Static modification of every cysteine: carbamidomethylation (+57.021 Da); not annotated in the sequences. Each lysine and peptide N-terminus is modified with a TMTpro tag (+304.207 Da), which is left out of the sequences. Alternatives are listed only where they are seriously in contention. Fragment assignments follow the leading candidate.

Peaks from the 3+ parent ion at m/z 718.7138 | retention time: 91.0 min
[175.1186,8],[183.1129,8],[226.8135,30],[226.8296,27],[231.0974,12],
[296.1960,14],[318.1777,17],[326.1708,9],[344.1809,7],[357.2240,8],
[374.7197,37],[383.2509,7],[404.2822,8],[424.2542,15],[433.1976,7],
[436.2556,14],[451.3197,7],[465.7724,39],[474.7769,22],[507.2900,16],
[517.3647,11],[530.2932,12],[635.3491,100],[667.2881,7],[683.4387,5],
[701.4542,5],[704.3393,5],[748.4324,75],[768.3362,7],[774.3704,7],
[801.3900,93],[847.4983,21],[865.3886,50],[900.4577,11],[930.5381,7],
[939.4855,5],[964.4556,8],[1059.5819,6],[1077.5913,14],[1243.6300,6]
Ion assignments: {"y1 +R": 175.1186, "y5": 667.2881, "y6 +T": 768.3362, "y7 +P": 865.3886, "y7^2": 433.1976, "y8 +V": 964.4556, "b1 +M": 436.2556, "b2 +A": 507.2900, "b3 +Q": 635.3491, "b4 +L": 748.4324, "b5 +V": 847.4983, "b7 +TE": 1077.5913, "y3-64": 357.2240, "y6-64": 704.3393, "y7-64": 801.3900, "y8-64": 900.4577, "y11-64": 1243.6300, "b6-18": 930.5381, "b7-18": 1059.5819, "int TE": 231.0974, "int TEL-18": 326.1708, "int TEL": 344.1809}
Interpretation: MAQLVTELVPTMDM(ox)VR [more likely than not]; or MAQLVTELVPTM(ox)DMVR [less likely]
The doubt is over which residue is modified.

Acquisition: Proteolysis was carried out with trypsin. MS instrument: Orbitrap Fusion Lumos.